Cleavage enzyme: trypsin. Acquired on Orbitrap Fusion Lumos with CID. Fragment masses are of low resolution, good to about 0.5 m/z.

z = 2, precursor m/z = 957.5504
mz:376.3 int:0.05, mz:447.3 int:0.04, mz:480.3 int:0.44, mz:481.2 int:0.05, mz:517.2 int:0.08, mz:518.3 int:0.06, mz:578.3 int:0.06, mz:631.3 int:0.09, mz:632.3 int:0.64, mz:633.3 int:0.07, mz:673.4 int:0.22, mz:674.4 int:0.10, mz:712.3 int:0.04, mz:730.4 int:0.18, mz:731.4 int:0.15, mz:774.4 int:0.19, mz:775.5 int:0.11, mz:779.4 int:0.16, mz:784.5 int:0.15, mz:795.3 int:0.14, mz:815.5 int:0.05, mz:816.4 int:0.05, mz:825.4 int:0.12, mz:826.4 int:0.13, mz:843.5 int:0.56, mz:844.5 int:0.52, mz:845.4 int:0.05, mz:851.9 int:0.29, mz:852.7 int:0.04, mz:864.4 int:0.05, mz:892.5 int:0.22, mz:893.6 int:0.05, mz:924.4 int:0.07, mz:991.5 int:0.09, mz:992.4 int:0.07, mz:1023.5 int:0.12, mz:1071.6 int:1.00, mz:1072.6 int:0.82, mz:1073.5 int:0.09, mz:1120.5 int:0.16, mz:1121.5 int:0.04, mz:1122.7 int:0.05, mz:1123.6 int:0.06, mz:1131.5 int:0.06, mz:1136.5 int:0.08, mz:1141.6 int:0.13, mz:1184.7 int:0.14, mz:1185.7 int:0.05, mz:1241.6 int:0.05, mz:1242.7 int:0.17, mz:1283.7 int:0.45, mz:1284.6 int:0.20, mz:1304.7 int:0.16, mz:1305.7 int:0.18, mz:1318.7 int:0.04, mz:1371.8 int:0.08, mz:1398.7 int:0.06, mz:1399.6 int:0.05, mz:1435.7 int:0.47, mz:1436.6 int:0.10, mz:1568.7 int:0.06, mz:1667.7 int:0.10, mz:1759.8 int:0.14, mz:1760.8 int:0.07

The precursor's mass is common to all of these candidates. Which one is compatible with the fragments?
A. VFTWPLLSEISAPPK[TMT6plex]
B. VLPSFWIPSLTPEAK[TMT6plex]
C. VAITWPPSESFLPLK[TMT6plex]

The answer is VLPSFWIPSLTPEAK[TMT6plex], option B. Matches among the b and y ions: 5 for A, 10 for B and 3 for C.

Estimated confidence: 0.99
Explained peaks: y1 (376.3), y2 (447.3), y4 (673.4), y4 M+1 (674.4), b6-18 (712.3), b6 (730.4), y5 (774.4), y5 M+1 (775.5), a7 (815.5), b7-18 (825.4), b7 (843.5), y8 (1071.6), y8 M+1 (1072.6), b10-18 (1122.7), b10-17 (1123.6), y9 (1184.7), y9 M+1 (1185.7), b11 (1241.6)